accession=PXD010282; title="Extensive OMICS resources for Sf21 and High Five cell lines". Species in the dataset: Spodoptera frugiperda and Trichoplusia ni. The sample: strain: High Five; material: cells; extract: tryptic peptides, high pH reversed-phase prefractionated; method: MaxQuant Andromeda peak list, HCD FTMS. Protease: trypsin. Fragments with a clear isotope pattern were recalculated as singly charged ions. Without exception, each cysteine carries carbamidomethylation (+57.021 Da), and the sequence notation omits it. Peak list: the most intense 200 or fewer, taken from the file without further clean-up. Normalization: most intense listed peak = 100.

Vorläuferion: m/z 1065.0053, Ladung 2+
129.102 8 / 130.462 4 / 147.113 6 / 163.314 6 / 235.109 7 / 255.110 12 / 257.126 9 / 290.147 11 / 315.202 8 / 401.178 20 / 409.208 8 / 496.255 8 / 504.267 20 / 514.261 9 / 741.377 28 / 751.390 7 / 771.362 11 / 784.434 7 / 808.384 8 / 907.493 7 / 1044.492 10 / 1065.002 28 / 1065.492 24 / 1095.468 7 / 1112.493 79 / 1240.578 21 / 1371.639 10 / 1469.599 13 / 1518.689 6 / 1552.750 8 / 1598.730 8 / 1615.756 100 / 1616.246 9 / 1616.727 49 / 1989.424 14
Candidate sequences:
  GSQQLPFMKPEDAQYFDK | 99%
PTMs: none
Theoretical neutral mass: 2127.9935 Da
Precursor mass error: +1.2 ppm
Residues the ladder does not order: G1-Q4, P10-D12, A13-Y15, F16-D17
Peak annotations:
147.113: y1+
409.208: y3+
771.362: y6+
1112.493: y9+
1240.578: y10+
1371.639: y11+
1518.689: y12+
1615.756: y13+
808.384: y13++
401.178: b4+
514.261: b5+
129.102: y1-H2O+
1095.468: y9-NH3+
1598.730: y13-NH3+
255.110: b3-H2O+
496.255: b5-H2O+
1065.002: p++
257.126: int QQ
504.267: int PFMK